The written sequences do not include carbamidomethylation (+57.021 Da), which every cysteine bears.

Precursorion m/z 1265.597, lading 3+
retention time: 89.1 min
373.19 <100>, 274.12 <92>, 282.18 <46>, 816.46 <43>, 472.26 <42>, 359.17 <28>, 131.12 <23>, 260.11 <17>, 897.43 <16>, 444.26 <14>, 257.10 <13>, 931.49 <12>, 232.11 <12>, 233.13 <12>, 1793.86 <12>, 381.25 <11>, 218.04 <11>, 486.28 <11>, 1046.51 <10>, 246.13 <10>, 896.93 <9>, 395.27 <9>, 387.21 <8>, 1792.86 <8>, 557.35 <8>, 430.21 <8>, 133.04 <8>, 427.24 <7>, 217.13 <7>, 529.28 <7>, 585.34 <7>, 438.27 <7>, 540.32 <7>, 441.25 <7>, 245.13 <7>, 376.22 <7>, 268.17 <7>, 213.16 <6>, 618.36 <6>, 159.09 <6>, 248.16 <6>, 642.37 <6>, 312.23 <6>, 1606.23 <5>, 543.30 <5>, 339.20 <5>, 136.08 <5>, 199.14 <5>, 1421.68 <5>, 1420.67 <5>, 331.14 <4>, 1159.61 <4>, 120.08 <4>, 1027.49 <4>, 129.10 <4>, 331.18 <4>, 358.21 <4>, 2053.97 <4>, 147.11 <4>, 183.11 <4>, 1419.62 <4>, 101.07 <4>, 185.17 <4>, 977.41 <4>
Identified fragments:
y1	147.11
y2	248.16
y3	376.22
y4	618.36
y6	816.46
y7	931.49
y8	1046.51
y9	1159.61
y11	1420.67
y14	1792.86
y14 2+	896.93
b2	274.12
b3	373.19
b4	472.26
b5	585.34
b6	642.37
y1-H2O	129.10
y3-H2O	358.21
a2	246.13
a4	444.26
a5	557.35
internal VL-CO	185.17
internal VV	199.14
internal VL	213.16
internal PF-CO	217.13
internal CV-CO	232.11
internal PF	245.13
internal CV	260.11
internal LGP	268.17
internal VVL	312.23
internal CVV	359.17
immonium Q	101.07
immonium F	120.08
immonium C(cam)	133.04
immonium Y	136.08
immonium W	159.09
y14 2+ M+1	897.43
y11 M+1	1421.68
y14 M+1	1793.86
Match: LCVVLGPYGPEWQENPYPFQCTIDDPTK(gg)QTK
ID confidence: 0.99
Modifications: a diglycine remnant of ubiquitin on K28 | Elemental formula: C170H252N42O53S2 | Share of listed intensity explained: 71% | Backbone bonds with an ion: 15 of 30 | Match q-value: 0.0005 | Protein match: Sorting nexin-18 (SNX18, Q96RF0) | Position in protein: 258-288 | Taxon: Homo sapiens | Observed mass: 3793.769 Da | Order taken from the database: L1-C2, P7-Y17, P18-Q20, C21-T22, P26-T27

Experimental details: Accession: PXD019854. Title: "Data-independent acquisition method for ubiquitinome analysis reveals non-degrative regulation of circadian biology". Biological source: Homo sapiens. Sample details: strain: U2OS; material: cells; treatment: MG132 (proteasome inhibitor); dose: 10 µM; time: 4 h; medium: DMEM with 10% fetal bovine serum; extract: diGly (K-ε-GG) antibody enrichment; fraction: pool P2. Digestion was done with trypsin. The peptide ions were fragmented by HCD; the mass spectrometer was Q Exactive.